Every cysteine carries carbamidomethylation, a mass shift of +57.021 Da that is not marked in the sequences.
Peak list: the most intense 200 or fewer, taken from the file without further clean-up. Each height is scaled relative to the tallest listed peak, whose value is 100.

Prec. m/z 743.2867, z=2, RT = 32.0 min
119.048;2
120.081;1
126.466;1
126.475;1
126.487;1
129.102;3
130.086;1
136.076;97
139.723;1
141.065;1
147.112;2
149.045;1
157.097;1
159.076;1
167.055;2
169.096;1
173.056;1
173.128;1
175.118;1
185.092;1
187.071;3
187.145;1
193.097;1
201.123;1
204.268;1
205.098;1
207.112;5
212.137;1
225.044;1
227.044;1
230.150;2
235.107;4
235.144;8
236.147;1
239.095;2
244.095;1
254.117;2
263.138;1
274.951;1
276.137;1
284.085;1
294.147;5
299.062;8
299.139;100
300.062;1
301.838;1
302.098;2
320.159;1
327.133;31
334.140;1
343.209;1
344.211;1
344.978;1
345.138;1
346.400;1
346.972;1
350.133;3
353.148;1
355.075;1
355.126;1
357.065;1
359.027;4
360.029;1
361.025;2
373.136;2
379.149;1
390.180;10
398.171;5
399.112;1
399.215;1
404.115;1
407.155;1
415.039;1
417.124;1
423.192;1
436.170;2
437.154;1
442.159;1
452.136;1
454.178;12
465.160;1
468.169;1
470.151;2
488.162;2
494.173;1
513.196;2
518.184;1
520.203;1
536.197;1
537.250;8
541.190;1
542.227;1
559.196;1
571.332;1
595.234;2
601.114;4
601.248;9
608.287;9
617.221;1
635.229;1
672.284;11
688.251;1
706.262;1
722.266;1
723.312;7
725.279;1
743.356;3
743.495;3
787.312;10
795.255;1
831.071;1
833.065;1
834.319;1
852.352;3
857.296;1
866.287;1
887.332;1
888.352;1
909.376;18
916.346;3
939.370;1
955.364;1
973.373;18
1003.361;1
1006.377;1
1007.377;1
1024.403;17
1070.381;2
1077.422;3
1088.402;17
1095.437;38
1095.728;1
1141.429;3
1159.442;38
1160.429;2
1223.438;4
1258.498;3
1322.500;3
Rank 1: YYADGEDAFCM[Oxidation]K
Match probability: 99%
Competing matches: nothing close
Modified residues: oxidation on M11 | Mass error: +0.0 ppm | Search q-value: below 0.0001 | Species: Sordaria macrospora
Annotation: imm F 120.081; y(1)-H2O 129.102; y(1)-NH3 130.086; imm Y 136.076; y(1) 147.112; int AD-CO 159.076; int DG 173.056; int AD 187.071; int YA-CO 207.112; y(2)-CH4SO 230.150; int YA 235.107; y(2)-H2O 276.137; int DGE-H2O 284.085; y(2) 294.147; a(2) 299.139; int DGE 302.098; b(2) 327.133; int DAF 334.140; int YAD 350.133; int ADGE 373.136; y(3)-CH4SO 390.180; b(3) 398.171; int YADG 407.155; int DGED 417.124; y(3)-H2O 436.170; y(3)-NH3 437.154; y(3) 454.178; int DAFC 494.173; b(4) 513.196; y(4)-CH4SO 537.250; y(4) 601.248; y(5)-CH4SO 608.287; y(5) 672.284; y(6)-CH4SO 723.312; y(6) 787.312; y(7)-CH4SO 852.352; y(8)-CH4SO 909.376; y(7) 916.346; y(8)-H2O 955.364; y(8) 973.373; y(9)-CH4SO 1024.403; y(9)-H2O 1070.381; y(9) 1088.402; y(10)-CH4SO 1095.437; y(10)-H2O 1141.429; y(10) 1159.442; y(11)-CH4SO 1258.498; y(11) 1322.500

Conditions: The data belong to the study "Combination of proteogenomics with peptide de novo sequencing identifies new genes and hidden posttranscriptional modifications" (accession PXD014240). The sample was taken from Sordaria macrospora. Recorded for this sample: strain: R19027 (wild type); genotype: wild type; genome: PRJNA391581; material: mycelium; time: 7 days; medium: BMM liquid medium; method: trypsin digestion, pH 8. The protein sample was treated with trypsin for digestion.